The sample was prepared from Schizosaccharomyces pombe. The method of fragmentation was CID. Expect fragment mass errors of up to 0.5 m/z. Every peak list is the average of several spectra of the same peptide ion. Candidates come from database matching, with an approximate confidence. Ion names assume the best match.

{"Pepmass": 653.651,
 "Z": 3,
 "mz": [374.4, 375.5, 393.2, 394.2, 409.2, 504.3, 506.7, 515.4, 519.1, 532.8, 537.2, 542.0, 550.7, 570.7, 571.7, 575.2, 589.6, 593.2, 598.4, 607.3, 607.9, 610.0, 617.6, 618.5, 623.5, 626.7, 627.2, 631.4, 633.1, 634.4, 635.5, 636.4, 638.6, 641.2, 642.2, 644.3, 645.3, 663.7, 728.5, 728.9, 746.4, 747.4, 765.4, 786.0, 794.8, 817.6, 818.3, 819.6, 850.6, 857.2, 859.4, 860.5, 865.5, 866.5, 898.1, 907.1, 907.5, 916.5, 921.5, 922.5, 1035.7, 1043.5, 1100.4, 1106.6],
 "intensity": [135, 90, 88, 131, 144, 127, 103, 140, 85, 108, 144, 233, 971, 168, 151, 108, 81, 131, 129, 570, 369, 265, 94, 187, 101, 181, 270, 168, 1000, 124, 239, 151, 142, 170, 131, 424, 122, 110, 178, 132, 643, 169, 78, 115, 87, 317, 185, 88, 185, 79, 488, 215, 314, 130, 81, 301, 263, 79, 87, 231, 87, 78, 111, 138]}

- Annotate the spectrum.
  504.3 = y4 | 515.4 = b9^2 | 550.7 = b10^2 | 607.3 = b11^2 | 633.1 = y5 | 663.7 = b12^2 | 728.5 = b13^2 | 746.4 = y6 | 747.4 = y6+i | 786.0 = b14^2 | 850.6 = b15^2 | 859.4 = y7 | 860.5 = y7+i | 907.1 = b16^2 | 916.5 = b8 | 1043.5 = y9 | 1100.4 = b10

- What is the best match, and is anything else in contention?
  1) SSNDHDLM[Oxidation]LAILEDELK | very strong

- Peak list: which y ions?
  y4, y5, y6, y7 and y9.